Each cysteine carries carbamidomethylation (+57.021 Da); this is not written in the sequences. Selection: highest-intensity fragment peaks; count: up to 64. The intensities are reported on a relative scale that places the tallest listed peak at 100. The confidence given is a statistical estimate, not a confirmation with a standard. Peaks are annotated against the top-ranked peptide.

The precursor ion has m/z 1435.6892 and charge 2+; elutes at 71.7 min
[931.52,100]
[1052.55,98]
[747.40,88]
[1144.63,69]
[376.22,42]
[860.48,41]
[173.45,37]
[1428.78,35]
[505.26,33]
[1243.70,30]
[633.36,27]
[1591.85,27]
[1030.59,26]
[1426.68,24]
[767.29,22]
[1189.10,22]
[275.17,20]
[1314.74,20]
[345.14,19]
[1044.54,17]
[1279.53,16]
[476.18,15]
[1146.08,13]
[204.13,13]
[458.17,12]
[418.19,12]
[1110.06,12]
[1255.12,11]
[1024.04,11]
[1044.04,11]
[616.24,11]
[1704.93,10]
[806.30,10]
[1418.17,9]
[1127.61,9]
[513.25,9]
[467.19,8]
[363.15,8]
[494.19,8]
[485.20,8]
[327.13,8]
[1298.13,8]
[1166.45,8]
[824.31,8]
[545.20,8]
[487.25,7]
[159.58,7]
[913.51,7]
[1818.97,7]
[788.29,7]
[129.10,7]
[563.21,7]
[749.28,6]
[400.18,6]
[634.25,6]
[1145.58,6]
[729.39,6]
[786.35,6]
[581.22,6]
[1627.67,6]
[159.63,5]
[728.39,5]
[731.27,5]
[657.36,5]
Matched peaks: [(129.10, "y1-H2O"), (204.13, "y2"), (275.17, "y3"), (345.14, "b4-H2O"), (363.15, "b4"), (376.22, "y4"), (476.18, "b5-H2O"), (487.25, "y5-H2O"), (494.19, "b5"), (505.26, "y5"), (563.21, "b6-H2O"), (581.22, "b6"), (633.36, "y6"), (634.25, "b7-H2O"), (729.39, "y7-H2O"), (747.40, "y7"), (749.28, "b8-H2O"), (767.29, "b8"), (806.30, "b9-H2O"), (824.31, "b9"), (860.48, "y8"), (913.51, "y9-H2O"), (931.52, "y9"), (1024.04, "y19^2"), (1030.59, "y10"), (1044.04, "y20-NH3^2"), (1044.54, "y20-NH3^2+i"), (1052.55, "y20^2"), (1110.06, "y21^2"), (1127.61, "y11-NH3"), (1144.63, "y11"), (1145.58, "y22^2"), (1146.08, "y22^2+i"), (1166.45, "b12"), (1189.10, "y23^2"), (1243.70, "y12"), (1279.53, "b13"), (1298.13, "y25^2"), (1314.74, "y13"), (1426.68, "precursor-H2O^2"), (1428.78, "y14"), (1591.85, "y15"), (1627.67, "b16"), (1704.93, "y16"), (1818.97, "y17")]
Top hit: SSTSMSADGPMNLYNAVNVAINKETAGK
Confidence: firm, 99%
Modifications: none; Molecular formula: C119H196N34O44S2; Precursor error: +1.8 ppm; Backbone bonds with an ion: 23 of 27; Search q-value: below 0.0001; From protein: L-asparagine amidohydrolase (ansA, A0AA86AQI4); Location: 139-166

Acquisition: Species in the dataset: Sulfurospirillum multivorans and Sulfurospirillum cavolei NBRC 109482. The sample: material: cells; extract: crude extract, short SDS gel cleanup. The proteins were cleaved with trypsin. Instrument: Orbitrap Fusion; fragmentation: HCD.